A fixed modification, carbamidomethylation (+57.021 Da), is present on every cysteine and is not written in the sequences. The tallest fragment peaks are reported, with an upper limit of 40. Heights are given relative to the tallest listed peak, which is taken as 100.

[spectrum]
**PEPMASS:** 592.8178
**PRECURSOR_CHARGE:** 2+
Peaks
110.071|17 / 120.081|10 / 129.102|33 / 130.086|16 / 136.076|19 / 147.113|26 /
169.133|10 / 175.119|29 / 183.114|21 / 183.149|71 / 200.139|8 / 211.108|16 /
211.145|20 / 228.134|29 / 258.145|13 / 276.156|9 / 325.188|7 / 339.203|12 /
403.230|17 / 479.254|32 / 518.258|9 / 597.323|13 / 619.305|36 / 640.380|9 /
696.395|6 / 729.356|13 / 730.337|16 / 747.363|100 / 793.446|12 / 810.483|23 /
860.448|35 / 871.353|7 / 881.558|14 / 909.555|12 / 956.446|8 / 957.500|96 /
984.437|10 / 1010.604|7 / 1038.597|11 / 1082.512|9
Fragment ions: 175.119: y1, 183.149: int. PI-CO, 200.139: a2, 211.108: b2-NH3, 211.145: int. PI, 228.134: b2, 325.188: b3, 339.203: int. PIQ, 403.230: y3, 479.254: y8²⁺, 518.258: y4, 619.305: y5, 729.356: y6-H2O, 730.337: y6-NH3, 747.363: y6, 860.448: y7, 957.500: y8
Assignment: LNPIQTDVER, near certain
Chemical formula: C50H85N15O18 | Mass error: +1.1 ppm | Bond coverage: 7 of 9 | From protein: Laminin subunit alpha-3 (LAMA3, Q16787) | Protein positions: 2306-2315 | Protein's organism: Homo sapiens | Neutral mass: 1183.621 Da | Cleavage: one end was not made by the enzyme | Order not fixed by the main ion series: L1-N2, V8-E9

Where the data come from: In terms of species, the sample is from Homo sapiens. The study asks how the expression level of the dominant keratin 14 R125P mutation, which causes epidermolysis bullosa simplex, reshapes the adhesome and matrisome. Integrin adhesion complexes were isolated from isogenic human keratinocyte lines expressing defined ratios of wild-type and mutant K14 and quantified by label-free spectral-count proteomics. Recorded for this sample: material: integrin adhesion complexes from keratinocytes; time: 72 h culture; extract: DTBP-crosslinked integrin adhesion complex isolation, in-gel trypsin digestion. Digested with trypsin. Which instrument? Q Exactive HF.